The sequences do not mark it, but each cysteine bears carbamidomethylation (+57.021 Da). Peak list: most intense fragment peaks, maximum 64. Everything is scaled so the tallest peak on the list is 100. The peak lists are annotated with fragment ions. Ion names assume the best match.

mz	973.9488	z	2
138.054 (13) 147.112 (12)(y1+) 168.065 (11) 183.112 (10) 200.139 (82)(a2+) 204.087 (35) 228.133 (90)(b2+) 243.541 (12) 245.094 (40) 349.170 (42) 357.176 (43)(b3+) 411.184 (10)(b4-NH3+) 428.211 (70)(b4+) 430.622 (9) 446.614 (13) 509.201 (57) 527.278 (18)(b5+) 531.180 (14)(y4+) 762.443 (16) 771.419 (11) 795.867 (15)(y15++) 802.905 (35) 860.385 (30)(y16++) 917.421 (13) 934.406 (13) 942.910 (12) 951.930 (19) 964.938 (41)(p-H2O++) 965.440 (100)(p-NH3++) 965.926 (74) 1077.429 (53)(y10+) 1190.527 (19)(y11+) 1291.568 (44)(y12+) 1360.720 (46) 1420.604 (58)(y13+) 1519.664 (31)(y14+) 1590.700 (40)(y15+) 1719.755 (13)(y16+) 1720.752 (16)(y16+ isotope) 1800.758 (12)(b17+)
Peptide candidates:
1) NLEAVETLGSTSTICSDK, carrying a sodium ion in place of a proton (+21.982 Da) at an undetermined site | 90%
Measured neutral mass: 1945.883 Da

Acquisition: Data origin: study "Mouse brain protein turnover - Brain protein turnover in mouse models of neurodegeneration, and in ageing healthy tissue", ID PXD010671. Sample: Mus musculus. The study combines metabolic labelling of live mice with heavy lysine (K6) and proteomic profiling to measure protein turnover and abundance in brain and spinal cord. Mouse models of neurodegeneration (TgCRND8, App NL-F knockin, SOD1-G93A) at presymptomatic and symptomatic ages are compared with age-matched wild-type mice, and ageing wild-type mice are also compared. Conditions of this sample: medium: heavy lysine (13C6-lysine) diet. Digestion enzyme: trypsin. Measured on Q Exactive (HCD).